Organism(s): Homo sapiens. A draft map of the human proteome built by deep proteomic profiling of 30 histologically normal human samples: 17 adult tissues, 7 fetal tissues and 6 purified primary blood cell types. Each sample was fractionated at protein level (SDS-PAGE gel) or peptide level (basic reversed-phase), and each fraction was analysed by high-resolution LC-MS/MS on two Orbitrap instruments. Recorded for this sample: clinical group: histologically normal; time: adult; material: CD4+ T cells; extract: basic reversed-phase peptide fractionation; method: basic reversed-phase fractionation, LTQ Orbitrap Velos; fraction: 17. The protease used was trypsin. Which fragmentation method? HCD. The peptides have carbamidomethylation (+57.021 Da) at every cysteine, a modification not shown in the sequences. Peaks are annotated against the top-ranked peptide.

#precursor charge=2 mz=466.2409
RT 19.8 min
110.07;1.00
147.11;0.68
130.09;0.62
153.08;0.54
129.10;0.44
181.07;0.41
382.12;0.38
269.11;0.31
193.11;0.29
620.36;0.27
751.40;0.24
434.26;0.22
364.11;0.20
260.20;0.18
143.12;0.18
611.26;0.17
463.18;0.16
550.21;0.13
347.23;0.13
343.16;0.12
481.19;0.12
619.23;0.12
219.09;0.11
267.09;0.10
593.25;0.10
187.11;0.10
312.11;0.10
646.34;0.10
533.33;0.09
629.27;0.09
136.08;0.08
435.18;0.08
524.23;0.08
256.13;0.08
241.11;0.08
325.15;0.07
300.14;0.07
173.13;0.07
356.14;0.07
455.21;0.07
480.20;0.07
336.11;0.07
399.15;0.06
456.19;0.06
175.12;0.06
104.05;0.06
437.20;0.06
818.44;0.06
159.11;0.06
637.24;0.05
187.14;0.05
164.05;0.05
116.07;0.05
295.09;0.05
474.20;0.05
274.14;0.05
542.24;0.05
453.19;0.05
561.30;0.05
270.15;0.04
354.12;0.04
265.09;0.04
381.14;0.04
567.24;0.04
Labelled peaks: 104.05 -> imm. M; 110.07 -> imm. H; 129.10 -> y1-18; 130.09 -> y1-17; 147.11 -> y1; 153.08 -> a1; 159.11 -> int SV-28; 181.07 -> b1; 187.11 -> int SV; 256.13 -> int SVS-18; 260.20 -> y2; 274.14 -> int SVS; 312.11 -> b2; 347.23 -> y3; 381.14 -> b3-18; 399.15 -> b3; 434.26 -> y4; 480.20 -> b4-18; 533.33 -> y5; 567.24 -> b5-18; 620.36 -> y6; 751.40 -> y7
Putative peptide: [+43.0058]-HMSVSSIK 99%
Mods: carbamylation on the N-terminus
Calculated mass: 930.4593 Da
Matched intensity: 56%
Cleavages seen: 7 of 7
From protein: Replication protein A 32 kDa subunit (RPA2, P15927)
Residues: 236-243
Organism: Homo sapiens
Measured neutral mass: 930.467 Da